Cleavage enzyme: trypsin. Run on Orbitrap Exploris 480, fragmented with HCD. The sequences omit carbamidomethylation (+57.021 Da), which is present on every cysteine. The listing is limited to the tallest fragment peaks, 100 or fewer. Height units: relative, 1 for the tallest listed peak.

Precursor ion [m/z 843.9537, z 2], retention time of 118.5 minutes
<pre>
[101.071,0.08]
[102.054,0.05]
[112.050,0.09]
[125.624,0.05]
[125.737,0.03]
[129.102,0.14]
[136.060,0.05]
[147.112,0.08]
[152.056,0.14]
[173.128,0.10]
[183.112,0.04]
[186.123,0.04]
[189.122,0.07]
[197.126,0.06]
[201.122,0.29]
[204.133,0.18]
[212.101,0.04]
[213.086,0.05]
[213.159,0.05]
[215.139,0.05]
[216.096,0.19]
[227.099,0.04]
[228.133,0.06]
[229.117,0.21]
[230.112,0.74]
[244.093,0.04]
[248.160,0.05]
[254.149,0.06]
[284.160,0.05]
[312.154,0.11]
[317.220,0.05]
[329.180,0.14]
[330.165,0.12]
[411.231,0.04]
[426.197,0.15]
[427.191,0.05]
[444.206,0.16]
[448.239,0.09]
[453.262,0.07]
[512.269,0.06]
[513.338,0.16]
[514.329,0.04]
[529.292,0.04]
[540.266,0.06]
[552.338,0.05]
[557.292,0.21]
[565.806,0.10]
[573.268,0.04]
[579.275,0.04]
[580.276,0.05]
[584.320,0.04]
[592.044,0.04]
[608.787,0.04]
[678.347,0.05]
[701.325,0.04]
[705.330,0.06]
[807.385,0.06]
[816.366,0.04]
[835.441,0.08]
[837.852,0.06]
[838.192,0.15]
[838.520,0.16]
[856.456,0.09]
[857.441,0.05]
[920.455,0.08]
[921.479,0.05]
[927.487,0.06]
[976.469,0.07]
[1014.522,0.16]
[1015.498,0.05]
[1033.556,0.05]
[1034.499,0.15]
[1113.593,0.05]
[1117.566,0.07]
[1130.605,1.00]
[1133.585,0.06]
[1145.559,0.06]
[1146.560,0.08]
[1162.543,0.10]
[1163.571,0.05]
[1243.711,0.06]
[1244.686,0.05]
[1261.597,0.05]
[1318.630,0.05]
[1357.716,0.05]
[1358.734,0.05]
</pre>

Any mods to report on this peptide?
No.

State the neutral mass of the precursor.
Result 1685.893 Da; calc: (m/z − 1.00728) × 2.

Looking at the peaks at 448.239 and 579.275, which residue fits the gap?
Measured gap 131.036 versus residue mass 131.040: a match to methionine (M).

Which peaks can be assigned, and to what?
147.112: y1
248.160: y2
448.239: y4
579.275: y5
678.347: y6
807.385: y7
920.455: y8
1033.556: y9
1130.605: y10
565.806: y10 2+
1357.716: y12
229.117: b2
330.165: b3
444.206: b4
557.292: b5
129.102: y1-H2O
1113.593: y10-NH3
312.154: b3-H2O
426.197: b4-H2O
540.266: b5-NH3
201.122: a2
529.292: a5
835.441: p-NH3 2+
329.180: internal LTN
552.338: internal PLLEV
102.054: imm E

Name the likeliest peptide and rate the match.
DLTNLPLLEVMAETK [secure, 99%]

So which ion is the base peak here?
m/z 1130.605 is assigned as y10, that is, the last 10 residues (PLLEVMAETK), charge 1+.

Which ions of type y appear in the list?
y1, y2, y4, y5, y6, y7, y8, y9, y10 and y12.

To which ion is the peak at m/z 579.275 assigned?
It is y5 at m/z 579.275: the last 5 residues (MAETK), charge 1+.